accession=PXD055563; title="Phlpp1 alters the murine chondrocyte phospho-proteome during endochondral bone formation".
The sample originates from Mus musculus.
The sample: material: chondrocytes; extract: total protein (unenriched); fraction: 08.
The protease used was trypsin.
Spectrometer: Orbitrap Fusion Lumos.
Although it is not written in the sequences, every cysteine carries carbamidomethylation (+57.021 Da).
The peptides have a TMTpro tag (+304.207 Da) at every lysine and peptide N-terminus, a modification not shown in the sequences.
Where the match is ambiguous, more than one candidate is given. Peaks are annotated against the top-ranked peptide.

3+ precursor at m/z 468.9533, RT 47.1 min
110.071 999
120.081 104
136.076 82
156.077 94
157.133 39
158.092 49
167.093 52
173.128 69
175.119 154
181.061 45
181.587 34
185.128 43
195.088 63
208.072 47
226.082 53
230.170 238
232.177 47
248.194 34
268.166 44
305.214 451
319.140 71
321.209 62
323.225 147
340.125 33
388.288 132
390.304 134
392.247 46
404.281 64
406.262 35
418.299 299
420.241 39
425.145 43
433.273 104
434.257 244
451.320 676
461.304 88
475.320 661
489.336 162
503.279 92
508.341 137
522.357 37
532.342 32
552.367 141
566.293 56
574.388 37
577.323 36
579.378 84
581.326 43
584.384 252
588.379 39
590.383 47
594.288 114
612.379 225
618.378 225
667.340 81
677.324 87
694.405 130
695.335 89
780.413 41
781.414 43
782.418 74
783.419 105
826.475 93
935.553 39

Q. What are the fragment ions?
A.
110.07	imm H
305.21	whole tag
404.28	b1
451.32	y1
475.32	b2
579.38	y2
584.38	a3
612.38	b3
694.41	y3
826.48	b5

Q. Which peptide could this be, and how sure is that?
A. VAHVDQK, probability 0.95

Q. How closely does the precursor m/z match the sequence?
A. Expected m/z 468.9533; deviation -0.1 ppm.

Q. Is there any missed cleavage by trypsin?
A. Count: 0.

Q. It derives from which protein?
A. KICSTOR complex protein kaptin (Kptn, Q8VCX6), residues 227 to 233.

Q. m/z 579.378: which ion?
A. m/z 579.378 is labelled y2, which refers to the last 2 residues (QK), charge 1+.